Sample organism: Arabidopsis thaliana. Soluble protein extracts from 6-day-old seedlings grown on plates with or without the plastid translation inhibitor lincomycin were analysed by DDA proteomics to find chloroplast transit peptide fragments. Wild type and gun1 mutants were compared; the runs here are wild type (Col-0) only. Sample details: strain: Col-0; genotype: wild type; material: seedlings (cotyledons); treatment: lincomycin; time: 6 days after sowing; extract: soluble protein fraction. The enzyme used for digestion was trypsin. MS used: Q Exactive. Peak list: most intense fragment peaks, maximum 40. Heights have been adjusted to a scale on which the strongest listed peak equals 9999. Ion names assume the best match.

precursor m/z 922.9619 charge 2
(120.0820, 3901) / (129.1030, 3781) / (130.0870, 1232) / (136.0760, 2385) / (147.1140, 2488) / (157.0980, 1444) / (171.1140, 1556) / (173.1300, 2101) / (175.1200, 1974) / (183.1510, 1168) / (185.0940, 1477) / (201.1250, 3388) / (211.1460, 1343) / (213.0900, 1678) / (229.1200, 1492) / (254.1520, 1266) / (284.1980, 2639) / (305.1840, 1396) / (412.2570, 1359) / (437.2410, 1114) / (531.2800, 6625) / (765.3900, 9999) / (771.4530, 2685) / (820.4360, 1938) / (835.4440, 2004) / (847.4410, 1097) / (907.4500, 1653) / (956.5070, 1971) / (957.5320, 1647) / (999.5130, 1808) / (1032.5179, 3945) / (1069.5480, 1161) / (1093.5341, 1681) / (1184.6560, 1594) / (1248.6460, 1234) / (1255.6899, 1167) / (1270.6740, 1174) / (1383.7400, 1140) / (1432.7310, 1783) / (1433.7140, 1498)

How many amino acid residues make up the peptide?
It has 16 residues.

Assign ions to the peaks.
129.10: y1-H2O
130.09: y1-NH3
136.08: imm(Y)
147.11: y1
201.13: a2
229.12: b2
305.18: y3
437.24: internal PPLE
531.28: y5
765.39: y13^2
907.45: y8
1093.53: y9
1432.73: y12

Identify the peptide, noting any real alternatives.
DISPPLEWYNVPEGTK [99%]

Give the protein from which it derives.
PEBP (Phosphatidylethanolamine-binding protein) family protein (At5g01300, Q9M042), residues 33 to 48.

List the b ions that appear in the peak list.
b2.